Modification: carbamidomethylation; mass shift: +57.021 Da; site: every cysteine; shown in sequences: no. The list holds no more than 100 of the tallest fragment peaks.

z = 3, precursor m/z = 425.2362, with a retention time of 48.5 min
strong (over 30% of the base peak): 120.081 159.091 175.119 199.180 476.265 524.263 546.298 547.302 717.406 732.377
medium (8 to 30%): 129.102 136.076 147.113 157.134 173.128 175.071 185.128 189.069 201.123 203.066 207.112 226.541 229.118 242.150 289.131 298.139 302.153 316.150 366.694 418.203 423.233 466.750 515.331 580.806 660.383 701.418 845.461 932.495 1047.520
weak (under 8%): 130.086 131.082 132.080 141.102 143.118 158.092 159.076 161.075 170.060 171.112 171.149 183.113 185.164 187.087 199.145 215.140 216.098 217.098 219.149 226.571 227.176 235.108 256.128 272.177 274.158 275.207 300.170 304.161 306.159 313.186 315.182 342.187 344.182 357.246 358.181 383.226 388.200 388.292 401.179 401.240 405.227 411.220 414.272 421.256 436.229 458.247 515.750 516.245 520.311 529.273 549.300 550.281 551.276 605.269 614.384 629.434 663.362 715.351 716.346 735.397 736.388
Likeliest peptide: LIDSIWKNER
P(correct): 0.99
Monoisotopic mass: 1272.6826 Da
Error: +3.2 ppm
Share of listed intensity explained: 41%
Backbone bonds with an ion: 9 of 9
Protein match: L-lactate dehydrogenase (ldh, H9UDA3)
Protein positions: 242-251
Neutral mass: 1272.687 Da
Residues the ladder does not order: none
Ion assignments:
y5: 732.377
a2: 199.180
y4: 546.298
y8++: 524.263
y1: 175.119
immonium W: 159.091
y3: 418.203
y5++: 366.694
y7++: 466.750
IDS internal: 316.150
IDS-H2O internal: 298.139
y7: 932.495
y9++: 580.806
y8: 1047.520
y6: 845.461
y6++: 423.233
b2: 227.176
y5-NH3: 715.351
y5-NH3++: 358.181
y1-NH3: 158.092
y8-NH3++: 515.750
y2: 304.161
y4-NH3: 529.273
y3-NH3: 401.179
b4-H2O: 411.220
Likely also present: MGIAAVMR/2 at m/z 424.73, with b2 189.069, b3 302.153, y2 306.159, y3 405.227, y4 476.265, y5 547.302, y6 660.383, y7 717.406

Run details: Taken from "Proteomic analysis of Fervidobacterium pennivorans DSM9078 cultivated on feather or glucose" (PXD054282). The sample derives from Fervidobacterium pennivorans DSM 9078. The sample: strain: DSM 9078; genome: CP003260. The digesting enzyme was trypsin. MS instrument: Orbitrap Exploris 480.